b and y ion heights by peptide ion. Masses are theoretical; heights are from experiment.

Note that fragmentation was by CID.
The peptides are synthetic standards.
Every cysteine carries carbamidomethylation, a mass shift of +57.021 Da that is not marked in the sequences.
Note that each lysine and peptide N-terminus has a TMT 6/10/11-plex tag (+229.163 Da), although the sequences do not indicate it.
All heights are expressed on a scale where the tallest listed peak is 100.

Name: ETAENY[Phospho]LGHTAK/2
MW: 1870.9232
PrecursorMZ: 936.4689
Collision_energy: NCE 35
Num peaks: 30
359.213 45 b1
376.276 100 y1
428.266 1 y6²⁺
447.313 61 y2
460.260 91 b2
531.298 40 b3
548.361 74 y3
549.781 25 y7²⁺
606.802 2 y8²⁺
660.340 74 b4
662.792 15 b9²⁺
685.419 49 y4
706.842 12 y10²⁺
713.316 2 b10²⁺
742.441 100 y5
748.835 8 b11²⁺
757.366 19 y11²⁺
774.383 44 b5
855.525 59 y6
1017.413 42 b6
1098.555 26 y7
1130.497 55 b7
1187.518 32 b8
1212.598 52 y8
1324.577 74 b9
1341.640 7 y9
1412.677 23 y10
1425.625 9 b10
1496.662 35 b11
1513.725 33 y11

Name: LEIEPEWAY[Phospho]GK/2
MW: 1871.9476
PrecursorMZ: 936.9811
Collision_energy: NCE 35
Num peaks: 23
343.254 12 b1
376.276 26 y1
433.297 9 y2
472.297 37 b2
580.273 1 y7²⁺
585.381 28 b3
644.794 1 y8²⁺
676.327 12 y3
701.336 6 y9²⁺
714.424 100 b4
747.364 17 y4
765.858 3 y10²⁺
811.476 6 b5
940.519 5 b6
1062.486 7 y6
1126.598 10 b7
1159.539 90 y7
1197.635 7 b8
1288.581 3 y8
1401.665 12 y9
1440.665 4 b9
1497.686 6 b10
1530.708 3 y10

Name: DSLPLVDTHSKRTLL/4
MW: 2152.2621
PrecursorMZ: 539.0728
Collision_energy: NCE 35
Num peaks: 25
345.197 2 b1
361.899 3 y7³⁺
395.582 16 y8³⁺
430.300 2 y5²⁺
432.229 17 b2
433.924 7 y9³⁺
466.947 17 y10³⁺
473.816 13 y6²⁺
502.335 3 y4
504.642 3 y11³⁺
545.313 45 b3
592.869 19 y8²⁺
603.353 2 b12³⁺
604.330 1 b9²⁺
637.035 1 b13³⁺
642.366 3 b4
647.846 1 b10²⁺
650.383 99 y9²⁺
674.730 10 b14³⁺
699.917 100 y10²⁺
755.450 26 b5
756.459 40 y11²⁺
804.985 25 y12²⁺
854.518 3 b6
969.545 4 b7

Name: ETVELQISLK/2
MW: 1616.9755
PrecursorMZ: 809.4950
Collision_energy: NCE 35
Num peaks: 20
359.213 25 b1
376.276 70 y1
460.260 25 b2
489.360 38 y2
530.334 5 y7²⁺
559.329 32 b3
576.392 86 y3
579.868 2 y8²⁺
630.392 3 y9²⁺
688.371 100 b4
689.476 90 y4
817.534 23 y5
929.514 84 b6
930.619 89 y6
1042.598 57 b7
1059.661 46 y7
1129.630 23 b8
1158.729 25 y8
1242.714 18 b9
1259.777 39 y9

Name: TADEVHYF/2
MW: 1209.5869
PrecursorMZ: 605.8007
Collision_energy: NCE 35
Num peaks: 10
329.150 7 y2
441.730 100 b6²⁺
466.208 8 y3
517.282 11 b3
523.261 62 b7²⁺
565.277 7 y4
646.325 15 b4
694.320 4 y5
745.393 38 b5
882.452 13 b6

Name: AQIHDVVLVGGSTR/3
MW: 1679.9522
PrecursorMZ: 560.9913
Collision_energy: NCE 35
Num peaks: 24
340.208 12 b4²⁺
363.199 1 y3
397.722 73 b5²⁺
420.220 16 y4
429.266 3 b2
447.256 73 b6²⁺
477.242 59 y5
496.790 100 b7²⁺
542.350 10 b3
553.332 44 b8²⁺
570.312 1 y11²⁺
576.310 42 y6
602.866 20 b9²⁺
631.377 19 b10²⁺
659.888 3 b11²⁺
679.409 2 b4
689.394 43 y7
690.883 13 y13²⁺
703.404 1 b12²⁺
788.462 26 y8
794.436 1 b5
887.531 9 y9
893.504 1 b6
1002.558 8 y10

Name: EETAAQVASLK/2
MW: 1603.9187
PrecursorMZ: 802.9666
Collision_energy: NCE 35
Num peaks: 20
359.213 28 b1
376.276 54 y1
488.255 45 b2
489.360 39 y2
576.392 70 y3
589.303 37 b3
647.429 100 y4
660.340 51 b4
731.377 59 b5
746.497 62 y5
859.436 90 b6
874.556 40 y6
945.593 56 y7
958.504 79 b7
1016.630 41 y8
1029.541 64 b8
1116.573 32 b9
1117.678 62 y9
1229.657 13 b10
1246.720 34 y10

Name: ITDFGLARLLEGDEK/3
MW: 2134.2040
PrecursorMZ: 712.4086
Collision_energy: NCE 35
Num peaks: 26
343.254 5 b1
376.276 7 y1
444.302 2 b2
505.318 32 y2
552.324 9 b8²⁺
559.329 48 b3
594.843 2 y8²⁺
608.866 2 b9²⁺
620.345 3 y3
665.408 4 b10²⁺
677.367 21 y4
686.904 2 y10²⁺
706.397 4 b4
729.930 23 b11²⁺
758.440 1 b12²⁺
763.419 5 b5
788.948 100 y12²⁺
806.409 5 y5
815.954 35 b13²⁺
846.462 5 y13²⁺
876.503 6 b6
880.475 8 b14²⁺
896.986 19 y14²⁺
919.493 4 y6
947.540 1 b7
1032.578 5 y7

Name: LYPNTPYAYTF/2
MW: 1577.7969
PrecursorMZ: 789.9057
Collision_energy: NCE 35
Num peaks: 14
267.134 29 y2
343.254 16 b1
430.197 23 y3
501.234 6 y4
506.318 74 b2
717.413 10 b4
761.350 74 y6
818.461 100 b5
862.398 6 y7
1073.494 58 y9
1078.577 29 b7
1149.614 77 b8
1236.557 16 y10
1312.677 81 b9

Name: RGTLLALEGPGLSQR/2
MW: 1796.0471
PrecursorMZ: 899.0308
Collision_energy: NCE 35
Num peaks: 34
303.178 1 y2
386.271 9 b1
390.210 1 y3
443.293 1 b2
477.819 1 b7²⁺
503.294 1 y4
542.340 3 b8²⁺
544.340 2 b3
560.315 1 y5
570.822 2 y11²⁺
570.851 2 b9²⁺
619.377 2 b10²⁺
627.364 1 y12²⁺
647.888 5 b11²⁺
657.368 10 y6
704.430 6 b12²⁺
714.389 100 y7
747.946 4 b13²⁺
770.509 9 b5
811.975 15 b14²⁺
841.546 10 b6
843.432 8 y8
954.630 11 b7
956.516 8 y9
1027.553 9 y10
1083.672 72 b8
1140.694 13 b9
1253.721 4 y12
1294.768 2 b11
1354.769 3 y13
1407.852 3 b12
1411.790 20 y14
1494.884 2 b13
1622.943 8 b14

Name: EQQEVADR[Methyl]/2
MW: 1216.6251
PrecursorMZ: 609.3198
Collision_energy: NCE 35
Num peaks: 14
189.135 25 y1
304.162 2 y2
359.213 13 b1
375.199 3 y3
474.267 18 y4
487.271 11 b2
603.310 3 y5
615.330 6 b3
731.368 6 y6
744.373 35 b4
843.441 24 b5
859.427 12 y7
914.478 16 b6
1029.505 100 b7

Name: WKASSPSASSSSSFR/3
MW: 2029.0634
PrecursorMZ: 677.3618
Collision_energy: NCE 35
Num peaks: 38
248.629 6 y4²⁺
322.187 3 y2
379.177 1 y7²⁺
387.257 22 b2²⁺
409.219 17 y3
416.250 11 b1
422.776 22 b3²⁺
466.292 75 b4²⁺
496.251 68 y4
506.738 13 y10²⁺
509.808 100 b5²⁺
550.254 4 y11²⁺
558.334 3 b6²⁺
583.283 11 y5
593.770 4 y12²⁺
601.850 46 b7²⁺
629.289 3 y13²⁺
637.369 32 b8²⁺
670.315 12 y6
680.885 6 b9²⁺
724.401 22 b10²⁺
757.348 30 y7
767.917 18 b11²⁺
773.507 4 b2
807.918 28 y14²⁺
811.433 18 b12²⁺
828.385 22 y8
844.545 7 b3
854.949 14 b13²⁺
915.417 20 y9
928.483 32 b14²⁺
931.577 6 b4
1012.469 64 y10
1018.609 11 b5
1099.501 18 y11
1186.533 10 y12
1257.571 11 y13
1273.730 1 b8

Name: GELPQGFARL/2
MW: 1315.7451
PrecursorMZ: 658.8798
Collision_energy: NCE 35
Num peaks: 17
287.192 9 b1
288.203 3 y2
359.240 5 y3
416.234 100 b2
506.309 4 y4
529.318 95 b3
563.330 13 y5
593.333 75 b9²⁺
626.371 6 b4
691.389 3 y6
754.430 39 b5
788.441 97 y7
811.451 43 b6
901.525 65 y8
958.520 26 b7
1029.557 20 b8
1030.568 20 y9